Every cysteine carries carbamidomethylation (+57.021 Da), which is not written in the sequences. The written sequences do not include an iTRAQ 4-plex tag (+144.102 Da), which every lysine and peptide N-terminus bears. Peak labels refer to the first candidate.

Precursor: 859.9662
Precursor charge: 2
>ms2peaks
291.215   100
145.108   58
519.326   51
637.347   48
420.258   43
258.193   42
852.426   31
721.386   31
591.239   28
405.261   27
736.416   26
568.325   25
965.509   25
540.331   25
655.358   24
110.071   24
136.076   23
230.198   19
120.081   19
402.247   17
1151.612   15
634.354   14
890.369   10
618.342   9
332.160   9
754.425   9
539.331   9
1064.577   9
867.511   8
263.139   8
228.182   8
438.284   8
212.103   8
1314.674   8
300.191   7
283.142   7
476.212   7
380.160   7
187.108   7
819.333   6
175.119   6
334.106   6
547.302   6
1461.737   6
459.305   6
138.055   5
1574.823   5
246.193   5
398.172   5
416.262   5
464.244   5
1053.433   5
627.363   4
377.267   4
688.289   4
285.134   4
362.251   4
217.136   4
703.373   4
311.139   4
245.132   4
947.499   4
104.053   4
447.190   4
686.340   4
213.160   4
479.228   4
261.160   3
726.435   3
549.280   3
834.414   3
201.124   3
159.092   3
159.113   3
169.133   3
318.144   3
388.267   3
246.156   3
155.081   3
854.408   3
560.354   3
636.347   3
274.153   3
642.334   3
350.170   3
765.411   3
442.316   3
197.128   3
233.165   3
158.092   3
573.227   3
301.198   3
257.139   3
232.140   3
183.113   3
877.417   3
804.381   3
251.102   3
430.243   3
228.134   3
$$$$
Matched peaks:
immonium M	104.053
immonium F	120.081
immonium Y	136.076
cleaved tag	145.108
int(SV-CO)	159.113
int(SV)	187.108
int(VL)	213.160
int(LM-CO)	217.136
a1	230.198
int(LM)	245.132
int(YS)	251.102
b1	258.193
int(FY-CO)	283.142
y1	291.215
int(SVL)	300.191
int(FY)	311.139
int(YSV-H2O)	332.160
int(MSD)	334.106
int(YSV)	350.170
a2	377.267
int(FYS-H2O)	380.160
int(FYS)	398.172
y2-H2O	402.247
b2	405.261
y2	420.258
int(LMSD)	447.190
y3	519.326
a3	540.331
b3	568.325
a4	627.363
y4	634.354
b4-H2O	637.347
b4	655.358
y5-H2O	703.373
y5	721.386
a5	726.435
b5-H2O	736.416
b5	754.425
y6-H2O	834.414
y6	852.426
b6	867.511
y7-H2O	947.499
y7	965.509
y8	1064.577
y9	1151.612
y10	1314.674
y11	1461.737
Candidate sequences:
  LFYSVLMSDVEK - 99%
Mods: only the fixed ones
Chemical formula: C74[13C]6H127N15[15N]2O22S
Calculated monoisotopic mass: 1717.9204 Da
Precursor error: -1.5 ppm
Bond coverage: 11 of 11
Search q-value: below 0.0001
Order not fixed by the main ion series: none

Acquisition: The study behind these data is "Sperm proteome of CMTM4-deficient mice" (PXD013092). Species of origin: Mus musculus. The digesting enzyme was trypsin. The instrument in this experiment was Q Exactive.